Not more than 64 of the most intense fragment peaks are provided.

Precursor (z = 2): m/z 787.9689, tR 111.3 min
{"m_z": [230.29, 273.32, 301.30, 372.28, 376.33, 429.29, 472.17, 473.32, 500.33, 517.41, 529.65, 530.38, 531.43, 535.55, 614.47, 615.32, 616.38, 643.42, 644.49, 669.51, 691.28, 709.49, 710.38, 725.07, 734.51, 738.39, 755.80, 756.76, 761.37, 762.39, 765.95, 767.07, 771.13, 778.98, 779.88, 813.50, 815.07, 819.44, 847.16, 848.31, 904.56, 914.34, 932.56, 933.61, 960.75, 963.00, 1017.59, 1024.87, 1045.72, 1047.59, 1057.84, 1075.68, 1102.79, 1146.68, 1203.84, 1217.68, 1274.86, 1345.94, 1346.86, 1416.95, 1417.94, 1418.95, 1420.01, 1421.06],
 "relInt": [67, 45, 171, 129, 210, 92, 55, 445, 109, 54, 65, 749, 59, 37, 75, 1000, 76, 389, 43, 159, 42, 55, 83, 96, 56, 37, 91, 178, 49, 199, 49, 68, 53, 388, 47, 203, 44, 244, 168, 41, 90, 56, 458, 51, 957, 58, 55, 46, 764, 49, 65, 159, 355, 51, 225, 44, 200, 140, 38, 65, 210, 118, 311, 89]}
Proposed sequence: (+229.16)-AAGADFGLLGPK(+229.16)
Confidence: high, 99%
Next best: none
Modifications: a TMT 6/10/11-plex tag on the N-terminus and a TMT 6/10/11-plex tag on K12 | Theoretical neutral mass: 1573.9234 Da | Error: -0.1 ppm | Explained intensity: 76% | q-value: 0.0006 | From protein: Cobalamin synthesis protein P47K (PAPYR_6463, A0ABQ8UME8) | Species: Paratrimastix pyriformis | Order not shown by the fragments: none
Annotated peaks: 273.32 is a1; 301.30 is b1; 372.28 is b2; 376.33 is y1; 429.29 is b3; 473.32 is y2; 500.33 is b4; 530.38 is y3; 531.43 is y3 M+1; 615.32 is b5; 616.38 is b5 M+1; 643.42 is y4; 644.49 is y4 M+1; 734.51 is a6; 756.76 is y5; 762.39 is b6; 778.98 is precursor-H2O²⁺; 813.50 is y6; 819.44 is b7; 904.56 is a8; 932.56 is b8; 933.61 is b8 M+1; 960.75 is y7; 1017.59 is a9; 1045.72 is b9; 1057.84 is y8-H2O; 1075.68 is y8; 1102.79 is b10; 1146.68 is y9; 1203.84 is y10; 1274.86 is y11

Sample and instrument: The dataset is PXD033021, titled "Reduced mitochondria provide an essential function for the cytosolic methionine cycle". Material from Paratrimastix pyriformis was analysed. The study maps the subcellular proteome of the free-living anaerobic flagellate Paratrimastix pyriformis, which has reduced mitochondria, using LOPIT. Differential centrifugation fractions were TMT-labelled, pooled into one multiplex and split into high-pH reversed-phase fractions, to assign proteins to organelles including those of one-carbon folate metabolism. The sample: material: cells; tmt channels: differential centrifugation subcellular fractions (LOPIT). Peptides were produced with trypsin as the protease. MS2 spectra: CID, acquired on Orbitrap Fusion. Fragment m/z values are accurate only to about 0.5.